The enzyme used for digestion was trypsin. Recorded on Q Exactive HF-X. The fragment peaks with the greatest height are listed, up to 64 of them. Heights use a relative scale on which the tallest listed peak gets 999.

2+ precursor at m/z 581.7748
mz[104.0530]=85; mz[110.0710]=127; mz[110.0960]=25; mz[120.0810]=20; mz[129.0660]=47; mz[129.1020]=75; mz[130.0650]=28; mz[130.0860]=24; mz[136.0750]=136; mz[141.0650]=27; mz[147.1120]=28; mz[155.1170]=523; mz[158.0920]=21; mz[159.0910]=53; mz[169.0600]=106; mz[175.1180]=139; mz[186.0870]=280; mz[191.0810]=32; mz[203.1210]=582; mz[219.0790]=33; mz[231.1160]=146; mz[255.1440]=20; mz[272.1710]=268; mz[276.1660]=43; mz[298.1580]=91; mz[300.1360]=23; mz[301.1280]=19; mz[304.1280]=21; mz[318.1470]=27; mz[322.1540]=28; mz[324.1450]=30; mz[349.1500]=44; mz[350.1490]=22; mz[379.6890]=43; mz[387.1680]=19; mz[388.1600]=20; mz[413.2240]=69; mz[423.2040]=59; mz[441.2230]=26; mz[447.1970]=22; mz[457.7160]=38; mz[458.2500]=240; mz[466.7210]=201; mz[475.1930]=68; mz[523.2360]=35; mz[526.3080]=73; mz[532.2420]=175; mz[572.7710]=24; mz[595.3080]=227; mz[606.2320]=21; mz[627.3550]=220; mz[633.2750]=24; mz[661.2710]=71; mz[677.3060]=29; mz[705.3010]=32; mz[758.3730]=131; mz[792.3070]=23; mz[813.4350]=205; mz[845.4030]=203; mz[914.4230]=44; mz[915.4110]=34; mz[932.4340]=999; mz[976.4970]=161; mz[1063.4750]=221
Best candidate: VMSSYHWPR, confident, 99%
Modifications: none
Error: -3.4 ppm
Share of listed intensity explained: 67%
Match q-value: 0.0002
Precursor neutral mass: 1161.535 Da
Order not fixed by the main ion series: none
Fragment ions:
* 175.12 = y1 +R
* 272.17 = y2 +P
* 458.25 = y3 +W
* 595.31 = y4 +H
* 298.16 = y4(2+)
* 758.37 = y5 +Y
* 379.69 = y5(2+)
* 845.40 = y6 +S
* 423.20 = y6(2+)
* 932.43 = y7 +S
* 466.72 = y7(2+)
* 1063.48 = y8 +M
* 532.24 = y8(2+)
* 231.12 = b2 +VM
* 318.15 = b3 +S
* 705.30 = b6 +SYH
* 158.09 = y1-NH3
* 255.14 = y2-NH3
* 441.22 = y3-NH3
* 914.42 = y7-H2O
* 915.41 = y7-NH3
* 457.72 = y7-H2O(2+)
* 523.24 = y8-H2O(2+)
* 300.14 = b3-H2O
* 387.17 = b4-H2O
* 203.12 = a2
* 677.31 = a6
* 572.77 = prec-H2O(2+)
* 219.08 = internal MS
* 301.13 = internal YH
* 324.15 = internal HW
* 388.16 = internal SYH
* 475.19 = internal SSYH
* 104.05 = imm M
* 110.07 = imm H
* 136.08 = imm Y
* 159.09 = imm W